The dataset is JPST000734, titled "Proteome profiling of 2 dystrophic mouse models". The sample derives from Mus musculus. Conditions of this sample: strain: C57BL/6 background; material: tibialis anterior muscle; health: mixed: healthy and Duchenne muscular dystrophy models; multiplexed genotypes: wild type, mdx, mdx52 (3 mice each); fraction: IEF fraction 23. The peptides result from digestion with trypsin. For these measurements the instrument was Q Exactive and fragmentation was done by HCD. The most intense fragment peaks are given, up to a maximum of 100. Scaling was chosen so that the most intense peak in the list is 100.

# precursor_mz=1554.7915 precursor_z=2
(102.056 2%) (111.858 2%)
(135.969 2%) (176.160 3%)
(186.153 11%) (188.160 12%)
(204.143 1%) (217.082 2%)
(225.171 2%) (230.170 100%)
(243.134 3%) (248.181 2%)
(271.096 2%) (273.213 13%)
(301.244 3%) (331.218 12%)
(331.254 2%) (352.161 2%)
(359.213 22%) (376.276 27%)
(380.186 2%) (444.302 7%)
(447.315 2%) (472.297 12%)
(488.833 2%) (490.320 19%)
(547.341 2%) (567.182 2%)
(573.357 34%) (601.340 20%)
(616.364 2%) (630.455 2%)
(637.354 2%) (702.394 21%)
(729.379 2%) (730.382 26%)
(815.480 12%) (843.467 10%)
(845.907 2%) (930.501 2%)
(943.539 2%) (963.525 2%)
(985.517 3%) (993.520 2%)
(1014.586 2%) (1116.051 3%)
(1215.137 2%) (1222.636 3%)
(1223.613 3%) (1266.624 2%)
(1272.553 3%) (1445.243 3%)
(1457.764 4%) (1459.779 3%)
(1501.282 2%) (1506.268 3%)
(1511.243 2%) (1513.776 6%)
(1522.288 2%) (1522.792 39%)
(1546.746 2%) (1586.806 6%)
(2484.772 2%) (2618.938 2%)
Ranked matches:
- [TMT6plex]-ELEEISERLEEAGGATSAQIEM[Oxidation]NK[TMT6plex] (0.90)
Modified residues: a TMT 6/10/11-plex tag on the N-terminus, oxidation on M22 and a TMT 6/10/11-plex tag on K24 | Monoisotopic mass: 3107.5698 Da | Intensity explained: 75% | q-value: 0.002 | Observed mass: 3107.568 Da | Order taken from the database: E7-E10, A12-E21
Interpreted peaks: 376.276 y1; 490.320 y2; 637.354 y3; 359.213 b1; 472.297 b2; 601.340 b3; 730.382 b4; 843.467 b5; 930.501 b6; 1457.764 b10; 1586.806 b11; 573.357 y3-64; 702.394 y4-64; 815.480 y5-64; 943.539 y6-64; 331.218 a1; 444.302 a2; 1522.792 parent-64^2+; 217.082 int SE; 243.134 int LE; 102.056 E immonium; 230.170 intact tag